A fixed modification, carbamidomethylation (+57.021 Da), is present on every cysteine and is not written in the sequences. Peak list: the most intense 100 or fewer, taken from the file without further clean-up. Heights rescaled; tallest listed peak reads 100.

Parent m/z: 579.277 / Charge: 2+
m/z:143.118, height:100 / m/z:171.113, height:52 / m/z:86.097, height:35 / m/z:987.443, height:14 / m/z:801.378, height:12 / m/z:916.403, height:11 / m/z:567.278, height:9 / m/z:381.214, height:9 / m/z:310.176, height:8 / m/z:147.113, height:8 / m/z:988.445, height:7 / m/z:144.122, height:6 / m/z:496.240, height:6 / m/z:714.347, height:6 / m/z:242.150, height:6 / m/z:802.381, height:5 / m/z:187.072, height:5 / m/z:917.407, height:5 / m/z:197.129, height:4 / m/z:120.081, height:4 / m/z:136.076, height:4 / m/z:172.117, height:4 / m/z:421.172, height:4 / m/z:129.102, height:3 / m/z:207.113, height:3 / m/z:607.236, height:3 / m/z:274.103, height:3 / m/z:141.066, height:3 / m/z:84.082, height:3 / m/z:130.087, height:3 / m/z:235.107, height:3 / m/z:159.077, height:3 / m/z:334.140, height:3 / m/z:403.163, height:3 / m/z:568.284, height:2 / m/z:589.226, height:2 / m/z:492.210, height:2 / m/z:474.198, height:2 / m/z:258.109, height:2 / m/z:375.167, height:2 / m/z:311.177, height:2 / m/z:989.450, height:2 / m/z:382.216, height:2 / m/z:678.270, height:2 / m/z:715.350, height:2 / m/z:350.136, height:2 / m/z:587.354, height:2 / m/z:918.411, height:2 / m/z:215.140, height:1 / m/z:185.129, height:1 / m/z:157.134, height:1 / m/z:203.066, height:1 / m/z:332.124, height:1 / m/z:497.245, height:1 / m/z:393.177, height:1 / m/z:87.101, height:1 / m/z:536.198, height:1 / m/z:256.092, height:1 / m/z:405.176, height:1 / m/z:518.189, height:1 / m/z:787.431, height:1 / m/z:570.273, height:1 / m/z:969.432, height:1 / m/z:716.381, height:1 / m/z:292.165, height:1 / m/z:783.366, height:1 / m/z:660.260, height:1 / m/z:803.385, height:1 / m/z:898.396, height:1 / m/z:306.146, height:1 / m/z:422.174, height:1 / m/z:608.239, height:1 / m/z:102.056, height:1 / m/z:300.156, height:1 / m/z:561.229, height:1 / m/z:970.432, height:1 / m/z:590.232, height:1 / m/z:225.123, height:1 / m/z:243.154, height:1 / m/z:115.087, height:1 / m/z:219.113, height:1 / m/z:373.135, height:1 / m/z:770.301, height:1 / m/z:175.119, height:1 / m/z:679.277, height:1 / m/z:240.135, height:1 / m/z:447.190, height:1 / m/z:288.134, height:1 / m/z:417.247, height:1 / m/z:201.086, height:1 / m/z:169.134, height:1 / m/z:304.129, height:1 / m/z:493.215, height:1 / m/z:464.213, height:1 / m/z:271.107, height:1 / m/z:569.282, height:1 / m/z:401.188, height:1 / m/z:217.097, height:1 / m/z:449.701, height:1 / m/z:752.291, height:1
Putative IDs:
#1 GLADSFADAYK [0.99]
Elemental formula: C52H76N12O18 | Bond coverage: 9 of 10 | Protein: Amino acid/amide ABC transporter substrate-binding protein, HAAT family (Pden_3932, A1B904) | Protein's organism: Paracoccus denitrificans | Neutral mass: 1156.539 Da | Order taken from the database: G1-L2
Identified fragments:
  143.118 a2
  171.113 b2
  86.097 imm(L/I)
  987.443 y9
  801.378 y7
  916.403 y8
  567.278 y5
  381.214 y3
  310.176 y2
  147.113 y1
  988.445 y9 M+1
  144.122 a2 M+1
  496.240 y4
  714.347 y6
  242.150 b3
  802.381 y7 M+1
  187.072 internal-AD
  917.407 y8 M+1
  120.081 imm(F)
  136.076 imm(Y)
  172.117 b2 M+1
  421.172 internal-ADSF
  129.102 y1-H2O
  207.113 internal-SF-CO
  274.103 internal-ADS
  84.082 imm(K-NH3)
  130.087 y1-NH3
  235.107 internal-SF
  159.077 internal-AD-CO
  334.140 internal-FAD
  568.284 y5 M+1
  258.109 internal-ADA
  311.177 y2 M+1
  989.450 y9 M+2
  382.216 y3 M+1
  715.350 y6 M+1
  350.136 internal-DSF
  918.411 y8 M+2
  185.129 internal-LA
  157.134 internal-LA-CO
  203.066 internal-DS
  332.124 internal-DSF-H2O
  497.245 y4 M+1
  87.101 imm(L/I) M+1
  256.092 internal-ADS-H2O
  405.176 internal-FADA
  570.273 precursor-H2O(2+)
  969.432 y9-H2O
  292.165 y2-H2O
  783.366 y7-H2O
  803.385 y7 M+2
  898.396 y8-H2O
  306.146 internal-SFA
  422.174 internal-ADSF M+1
  300.156 internal-LAD
  970.432 y9-H2O M+1
  243.154 b3 M+1
  219.113 internal-FA
  288.134 internal-SFA-H2O
  569.282 y5 M+2
  217.097 internal-SF-H2O
  449.701 y8-H2O(2+)

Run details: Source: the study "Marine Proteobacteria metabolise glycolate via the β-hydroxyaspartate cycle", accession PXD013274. Source organism: Paracoccus denitrificans PD1222. Sample conditions: strain: PD1222; material: cells; time: mid-exponential phase; extract: SDS lysate, tryptic peptides (SP3). Digestion was done with trypsin. MS used: Q Exactive.